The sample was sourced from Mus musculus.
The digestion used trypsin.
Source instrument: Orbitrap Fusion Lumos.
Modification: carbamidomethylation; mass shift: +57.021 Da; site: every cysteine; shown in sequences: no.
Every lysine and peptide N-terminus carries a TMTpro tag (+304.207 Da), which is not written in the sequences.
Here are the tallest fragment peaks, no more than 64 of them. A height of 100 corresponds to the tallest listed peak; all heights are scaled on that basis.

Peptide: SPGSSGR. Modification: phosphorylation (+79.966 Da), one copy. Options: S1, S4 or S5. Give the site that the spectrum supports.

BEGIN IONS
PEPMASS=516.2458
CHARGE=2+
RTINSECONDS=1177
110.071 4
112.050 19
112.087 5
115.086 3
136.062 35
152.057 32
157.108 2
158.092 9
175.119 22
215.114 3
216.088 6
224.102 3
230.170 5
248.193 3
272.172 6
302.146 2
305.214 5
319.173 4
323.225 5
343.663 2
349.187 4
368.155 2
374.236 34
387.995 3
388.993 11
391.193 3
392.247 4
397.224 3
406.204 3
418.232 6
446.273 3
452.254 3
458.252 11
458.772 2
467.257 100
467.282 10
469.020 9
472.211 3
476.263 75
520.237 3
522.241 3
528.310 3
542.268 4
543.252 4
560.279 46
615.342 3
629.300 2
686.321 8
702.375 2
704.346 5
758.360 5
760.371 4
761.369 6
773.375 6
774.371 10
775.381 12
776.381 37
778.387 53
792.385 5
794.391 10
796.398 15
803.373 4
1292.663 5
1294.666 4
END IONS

When tested against y4 at 406.204, b1 at 472.211 and y6 at 560.279, the placement at S1 holds and the placement at S4 does not. y3 at 319.173, y4 at 406.204 and y6 at 560.279 will fit S1 but will not fit S5. The modified residue is S1: S[Phospho]PGSSGR.

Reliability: 99%
Annotated peaks: 175.119 is y1, 319.173 is y3, 406.204 is y4, 560.279 is y6, 472.211 is b1, 157.108 is y1-H2O, 158.092 is y1-NH3, 215.114 is y2-NH3, 302.146 is y3-NH3, 542.268 is y6-H2O, 543.252 is y6-NH3, 528.310 is b3-H3PO4, 615.342 is b4-H3PO4, 702.375 is b5-H3PO4, 467.257 is precursor-H3PO4^2, 112.087 is imm(R-NH3), 305.214 is intact tag